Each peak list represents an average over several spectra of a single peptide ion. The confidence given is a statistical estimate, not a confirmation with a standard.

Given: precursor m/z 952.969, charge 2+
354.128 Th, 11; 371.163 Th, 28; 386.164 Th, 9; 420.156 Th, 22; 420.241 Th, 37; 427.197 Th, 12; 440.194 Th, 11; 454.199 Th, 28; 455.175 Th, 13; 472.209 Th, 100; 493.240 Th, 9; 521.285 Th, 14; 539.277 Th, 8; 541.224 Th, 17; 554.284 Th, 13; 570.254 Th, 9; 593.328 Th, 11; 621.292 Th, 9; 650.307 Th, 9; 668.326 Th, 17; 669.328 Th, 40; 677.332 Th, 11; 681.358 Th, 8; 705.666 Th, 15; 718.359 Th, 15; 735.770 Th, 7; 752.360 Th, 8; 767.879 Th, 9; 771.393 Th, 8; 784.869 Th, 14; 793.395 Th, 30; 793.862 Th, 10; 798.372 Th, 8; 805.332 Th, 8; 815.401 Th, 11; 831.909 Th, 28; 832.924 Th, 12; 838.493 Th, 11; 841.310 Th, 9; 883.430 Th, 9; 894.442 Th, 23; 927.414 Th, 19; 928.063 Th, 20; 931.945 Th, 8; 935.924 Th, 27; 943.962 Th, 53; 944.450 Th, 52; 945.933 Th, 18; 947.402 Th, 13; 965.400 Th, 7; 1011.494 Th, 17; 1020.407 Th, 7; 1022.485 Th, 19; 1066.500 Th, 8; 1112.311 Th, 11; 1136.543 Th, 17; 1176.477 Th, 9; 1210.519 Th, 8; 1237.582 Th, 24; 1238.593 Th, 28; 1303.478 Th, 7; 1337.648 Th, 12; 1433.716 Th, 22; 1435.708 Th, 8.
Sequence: NQQTPVTNQTNSATTTAK
How sure: 99%
Runners-up: none
Modifications: none | Chemical formula: C76H129N25O32 | Monoisotopic mass: 1903.9235 Da | Cleavages seen: 10 of 17 | Residues the ladder does not order: N1-Q2, P5-V6, N11-A13, T15-K18
Ions assigned:
mz,ion
371.163,b3
420.241,y4
454.199,b4-H2O
472.209,b4
521.285,y5
668.326,b6
767.879,y15^2
793.395,y8
831.909,y16^2
894.442,y9
943.962,precursor-H2O^2
944.450,precursor-NH3^2
1022.485,y10
1136.543,y11
1237.582,y12
1238.593,y12 iso1
1433.716,y14

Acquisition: Source organism: Zea mays. The peptide ions were fragmented by CID.